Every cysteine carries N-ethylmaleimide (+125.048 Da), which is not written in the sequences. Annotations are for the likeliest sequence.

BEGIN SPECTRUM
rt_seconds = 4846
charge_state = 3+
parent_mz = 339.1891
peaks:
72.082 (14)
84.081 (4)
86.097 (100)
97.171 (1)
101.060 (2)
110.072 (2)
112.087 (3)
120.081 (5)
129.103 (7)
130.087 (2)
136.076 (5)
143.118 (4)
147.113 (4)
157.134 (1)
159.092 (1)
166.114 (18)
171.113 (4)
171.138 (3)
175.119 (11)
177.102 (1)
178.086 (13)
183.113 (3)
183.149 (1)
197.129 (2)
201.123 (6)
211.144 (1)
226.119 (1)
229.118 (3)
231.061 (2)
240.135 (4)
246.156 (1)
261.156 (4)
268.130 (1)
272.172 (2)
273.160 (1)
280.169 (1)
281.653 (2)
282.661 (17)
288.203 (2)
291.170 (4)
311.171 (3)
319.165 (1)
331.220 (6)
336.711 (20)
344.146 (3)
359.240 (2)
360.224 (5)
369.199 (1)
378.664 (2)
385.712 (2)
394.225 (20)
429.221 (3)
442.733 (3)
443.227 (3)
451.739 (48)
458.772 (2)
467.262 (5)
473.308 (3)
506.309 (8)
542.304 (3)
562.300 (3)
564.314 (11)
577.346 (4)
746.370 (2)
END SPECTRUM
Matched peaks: 86.10 (imm L/I), 112.09 (imm R-NH3), 166.11 (y2^2), 175.12 (y1), 201.12 (a2), 229.12 (b2), 231.06 (int DD), 280.17 (y4^2), 331.22 (y2), 336.71 (y5^2), 344.15 (b3), 385.71 (y6-NH3^2), 394.23 (y6^2), 429.22 (y3-NH3), 442.73 (y7-H2O^2), 443.23 (y7-NH3^2), 451.74 (y7^2), 542.30 (y4-NH3)
Rank 1: LDDLLDRR (0.99)
Modifications: none; Formula: C42H74N14O15; Calculated mass: 1014.5458 Da; Bonds covered: 6 of 7; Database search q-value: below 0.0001; Species: Drosophila melanogaster

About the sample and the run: The sample was sourced from Drosophila melanogaster. Sample details: strain: S2R+; material: cells; genotype: control knockdown (lacZ dsRNA). Enzyme used for proteolysis: trypsin. Spectra from Q Exactive Plus, fragmentation method HCD.